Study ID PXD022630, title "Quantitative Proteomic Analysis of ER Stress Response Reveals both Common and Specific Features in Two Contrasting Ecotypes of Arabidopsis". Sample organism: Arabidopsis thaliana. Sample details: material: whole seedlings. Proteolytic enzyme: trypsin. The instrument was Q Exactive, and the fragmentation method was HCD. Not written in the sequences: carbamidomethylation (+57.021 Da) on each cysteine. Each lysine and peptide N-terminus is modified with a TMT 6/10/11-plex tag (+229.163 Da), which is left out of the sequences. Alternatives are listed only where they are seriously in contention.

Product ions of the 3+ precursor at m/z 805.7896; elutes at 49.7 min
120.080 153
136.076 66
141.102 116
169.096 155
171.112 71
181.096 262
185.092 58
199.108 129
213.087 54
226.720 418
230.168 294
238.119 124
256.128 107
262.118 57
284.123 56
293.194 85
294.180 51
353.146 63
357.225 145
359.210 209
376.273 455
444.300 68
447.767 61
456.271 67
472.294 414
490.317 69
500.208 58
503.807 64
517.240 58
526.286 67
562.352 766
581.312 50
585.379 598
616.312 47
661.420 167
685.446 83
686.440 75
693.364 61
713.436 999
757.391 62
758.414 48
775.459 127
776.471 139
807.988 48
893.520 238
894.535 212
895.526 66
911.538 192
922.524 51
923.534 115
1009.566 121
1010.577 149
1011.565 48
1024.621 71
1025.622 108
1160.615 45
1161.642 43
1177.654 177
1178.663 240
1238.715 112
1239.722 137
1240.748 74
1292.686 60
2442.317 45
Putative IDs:
* EIIQPTIVDPASFNVWK (0.99)
PTMs: only the fixed ones | Share of listed intensity explained: 80% | Cleavages seen: 14 of 16 | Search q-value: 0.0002
Assignments:
120.080,imm F
141.102,int PA-CO
169.096,int PA
171.112,int PT-CO
181.096,int PT-H2O
185.092,int DP-CO
199.108,int PT
213.087,int DP
230.168,tag ion
238.119,int PAS-H2O
256.128,int PAS
262.118,int FN
284.123,int DPA
359.210,b(1)
376.273,y(1)
444.300,a(2)
472.294,b(2)
517.240,int PASFN
526.286,int PTIVD
562.352,y(2)
585.379,b(3)
616.312,int PASFNV
661.420,y(3)
685.446,a(4)
686.440,a(4) M+1
713.436,b(4)
775.459,y(4)
893.520,b(6)-H2O
894.535,b(6)-H2O M+1
895.526,b(6)-H2O M+2
911.538,b(6)
922.524,y(5)
1009.566,y(6)
1010.577,y(6) M+1
1011.565,y(6) M+2
1024.621,b(7)
1160.615,y(8)-NH3
1177.654,y(8)
1178.663,y(8) M+1
1238.715,b(9)
1239.722,b(9) M+1
1292.686,y(9)